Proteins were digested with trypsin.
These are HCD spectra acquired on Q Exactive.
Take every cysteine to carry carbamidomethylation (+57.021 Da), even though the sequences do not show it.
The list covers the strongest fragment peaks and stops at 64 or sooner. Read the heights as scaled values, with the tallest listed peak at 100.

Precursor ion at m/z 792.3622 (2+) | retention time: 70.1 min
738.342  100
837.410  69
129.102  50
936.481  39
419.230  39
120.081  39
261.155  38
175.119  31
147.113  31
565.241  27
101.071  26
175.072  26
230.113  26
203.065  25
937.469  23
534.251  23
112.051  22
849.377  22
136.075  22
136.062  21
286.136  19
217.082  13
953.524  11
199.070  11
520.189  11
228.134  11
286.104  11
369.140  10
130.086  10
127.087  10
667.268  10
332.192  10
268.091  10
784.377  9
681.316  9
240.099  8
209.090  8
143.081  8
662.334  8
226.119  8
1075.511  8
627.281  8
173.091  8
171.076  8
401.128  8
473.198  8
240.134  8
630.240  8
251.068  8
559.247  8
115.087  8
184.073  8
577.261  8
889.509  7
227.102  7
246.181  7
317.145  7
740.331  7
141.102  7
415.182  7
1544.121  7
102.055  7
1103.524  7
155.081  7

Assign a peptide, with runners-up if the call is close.
DSTDTQVVGFDSAGGK - 99%

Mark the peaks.
y1 at 147.11, y3 at 261.16, y4 at 332.19, y5 at 419.23, y6 at 534.25, y7 at 681.32, y8 at 738.34, y9 at 837.41, y10 at 936.48, b2 at 203.07, b5 at 520.19, y1-H2O at 129.10, y1-NH3 at 130.09, b3-H2O at 286.10, b4-H2O at 401.13, b6-H2O at 630.24, a2 at 175.07, int. TD-H2O at 199.07, int. TD at 217.08, int. QV at 228.13, int. TQ at 230.11, immonium Q at 101.07, immonium F at 120.08

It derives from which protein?
Protein disulfide-isomerase (D9Q98_003710, A0A9D4YZ20), residues 321 to 336.

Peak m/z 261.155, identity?
m/z: 261.155 | Ion: y3 | Description: the last 3 residues (GGK), charge 1+

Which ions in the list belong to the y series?
y1, y3, y4, y5, y6, y7, y8, y9 and y10.

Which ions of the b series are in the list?
b2 and b5.